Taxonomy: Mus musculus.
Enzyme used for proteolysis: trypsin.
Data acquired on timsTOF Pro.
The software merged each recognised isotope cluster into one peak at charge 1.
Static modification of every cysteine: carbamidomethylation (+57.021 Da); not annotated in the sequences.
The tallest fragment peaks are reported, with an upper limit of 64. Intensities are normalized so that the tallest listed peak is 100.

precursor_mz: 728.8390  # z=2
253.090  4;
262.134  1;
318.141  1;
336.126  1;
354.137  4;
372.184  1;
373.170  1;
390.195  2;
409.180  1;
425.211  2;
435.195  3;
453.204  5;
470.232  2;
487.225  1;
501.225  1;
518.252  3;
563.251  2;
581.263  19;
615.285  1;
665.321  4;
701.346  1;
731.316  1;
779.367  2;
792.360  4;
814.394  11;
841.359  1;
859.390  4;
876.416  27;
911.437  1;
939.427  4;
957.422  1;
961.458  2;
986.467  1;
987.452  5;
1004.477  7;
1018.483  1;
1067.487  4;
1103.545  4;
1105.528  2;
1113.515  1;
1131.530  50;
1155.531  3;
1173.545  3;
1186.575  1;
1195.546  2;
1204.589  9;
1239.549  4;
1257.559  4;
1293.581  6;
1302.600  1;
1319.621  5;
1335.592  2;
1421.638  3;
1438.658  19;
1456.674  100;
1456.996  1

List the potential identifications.
HDTVQPNFQQDK (almost certain, 99%)

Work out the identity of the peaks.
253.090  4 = b2;
262.134  1 = y2;
318.141  1 = ?;
336.126  1 = b3-H2O;
354.137  4 = b3;
372.184  1 = y3-H2O;
373.170  1 = y3-NH3;
390.195  2 = y3;
409.180  1 = ?;
425.211  2 = a4;
435.195  3 = b4-H2O;
453.204  5 = b4;
470.232  2 = ?;
487.225  1 = int QPNF;
501.225  1 = y4-NH3;
518.252  3 = y4;
563.251  2 = b5-H2O;
581.263  19 = b5;
615.285  1 = int PNFQQ;
665.321  4 = y5;
701.346  1 = ?;
731.316  1 = ?;
779.367  2 = y6;
792.360  4 = b7;
814.394  11 = ?;
841.359  1 = ?;
859.390  4 = y7-NH3;
876.416  27 = y7;
911.437  1 = a8;
939.427  4 = b8;
957.422  1 = ?;
961.458  2 = ?;
986.467  1 = y8-H2O;
987.452  5 = y8-NH3;
1004.477  7 = y8;
1018.483  1 = ?;
1067.487  4 = b9;
1103.545  4 = y9;
1105.528  2 = ?;
1113.515  1 = ?;
1131.530  50 = ?;
1155.531  3 = ?;
1173.545  3 = ?;
1186.575  1 = y10-H2O;
1195.546  2 = b10;
1204.589  9 = y10;
1239.549  4 = ?;
1257.559  4 = ?;
1293.581  6 = ?;
1302.600  1 = y11-NH3;
1319.621  5 = y11;
1335.592  2 = ?;
1421.638  3 = ?;
1438.658  19 = ?;
1456.674  100 = precursor;
1456.996  1 = ?

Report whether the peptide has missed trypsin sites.
No missed cleavages.

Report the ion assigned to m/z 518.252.
m/z 518.252: y4, the last 4 residues (QQDK), charge 1+.

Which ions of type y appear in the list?
y2, y3, y4, y5, y6, y7, y8, y9, y10 and y11.

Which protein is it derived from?
Prostaglandin-H2 D-isomerase (Ptgds, O09114), residues 27 to 38.